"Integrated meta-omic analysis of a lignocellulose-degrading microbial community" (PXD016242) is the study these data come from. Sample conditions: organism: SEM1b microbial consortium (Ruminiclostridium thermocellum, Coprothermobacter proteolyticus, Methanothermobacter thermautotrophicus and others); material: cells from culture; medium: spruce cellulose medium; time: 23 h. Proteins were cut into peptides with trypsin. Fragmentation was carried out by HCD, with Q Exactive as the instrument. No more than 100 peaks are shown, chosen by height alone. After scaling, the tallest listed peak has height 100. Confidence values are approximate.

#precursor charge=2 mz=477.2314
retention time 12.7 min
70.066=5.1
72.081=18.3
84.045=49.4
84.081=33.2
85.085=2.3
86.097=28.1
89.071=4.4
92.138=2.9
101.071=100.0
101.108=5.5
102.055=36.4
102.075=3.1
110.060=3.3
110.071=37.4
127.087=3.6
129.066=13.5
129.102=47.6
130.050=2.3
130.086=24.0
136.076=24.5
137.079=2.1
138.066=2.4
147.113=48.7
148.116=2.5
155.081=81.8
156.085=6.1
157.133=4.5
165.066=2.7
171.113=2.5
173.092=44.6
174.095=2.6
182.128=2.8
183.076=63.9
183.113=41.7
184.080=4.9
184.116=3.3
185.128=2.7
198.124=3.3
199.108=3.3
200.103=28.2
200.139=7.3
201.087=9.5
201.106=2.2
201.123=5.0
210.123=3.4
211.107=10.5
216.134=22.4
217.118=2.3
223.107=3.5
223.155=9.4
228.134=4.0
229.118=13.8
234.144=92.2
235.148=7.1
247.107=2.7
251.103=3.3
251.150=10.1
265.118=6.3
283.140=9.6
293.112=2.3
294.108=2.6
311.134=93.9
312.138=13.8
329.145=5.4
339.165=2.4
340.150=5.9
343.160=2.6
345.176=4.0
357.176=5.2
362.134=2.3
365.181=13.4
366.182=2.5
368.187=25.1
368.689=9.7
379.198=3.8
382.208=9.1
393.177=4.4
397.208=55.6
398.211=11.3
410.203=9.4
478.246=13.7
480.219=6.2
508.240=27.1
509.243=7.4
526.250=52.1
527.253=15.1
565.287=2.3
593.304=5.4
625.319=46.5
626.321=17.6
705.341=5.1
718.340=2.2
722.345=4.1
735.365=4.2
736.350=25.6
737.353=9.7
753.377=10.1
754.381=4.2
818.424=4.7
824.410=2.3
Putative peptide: EAQVEYSK (99%)
Error: -2.0 ppm | Share of listed intensity explained: 76% | Bonds covered: 7 of 7 | From protein: Extracellular solute-binding protein family 1 (Cthe_1020, A3DE73) | Protein's organism: Acetivibrio thermocellus | Order not shown by the fragments: none
Fragment ions:
* 147.113 = y1
* 234.144 = y2
* 397.208 = y3
* 526.250 = y4
* 625.319 = y5
* 753.377 = y6
* 824.410 = y7
* 201.087 = b2
* 329.145 = b3
* 129.102 = y1-18
* 130.086 = y1-17
* 216.134 = y2-18
* 217.118 = y2-17
* 379.198 = y3-18
* 508.240 = y4-18
* 735.365 = y6-18
* 736.350 = y6-17
* 368.187 = y6-18^2+
* 183.076 = b2-18
* 311.134 = b3-18
* 410.203 = b4-18
* 102.055 = a1
* 173.092 = a2
* 200.103 = internal AQ
* 200.139 = internal QV-28
* 201.123 = internal VE-28
* 211.107 = internal VE-18
* 223.107 = internal YS-28
* 228.134 = internal QV
* 229.118 = internal VE
* 251.103 = internal YS
* 265.118 = internal EY-28
* 293.112 = internal EY
* 339.165 = internal QVE-18
* 357.176 = internal QVE
* 72.081 = V immonium
* 84.045 = E-18 immonium
* 84.081 = K-17 immonium
* 101.071 = Q immonium
* 101.108 = K immonium
* 136.076 = Y immonium
* 85.085 = K-17 immonium isotope
* 102.075 = Q immonium isotope
* 137.079 = Y immonium isotope
* 148.116 = y1 isotope
* 174.095 = a2 isotope
* 184.080 = b2-18 isotope
* 201.106 = internal AQ isotope
* 235.148 = y2 isotope
* 312.138 = b3-18 isotope
* 368.689 = y6-18^2+ isotope
* 398.211 = y3 isotope
* 509.243 = y4-18 isotope
* 527.253 = y4 isotope
* 626.321 = y5 isotope
* 737.353 = y6-17 isotope
* 754.381 = y6 isotope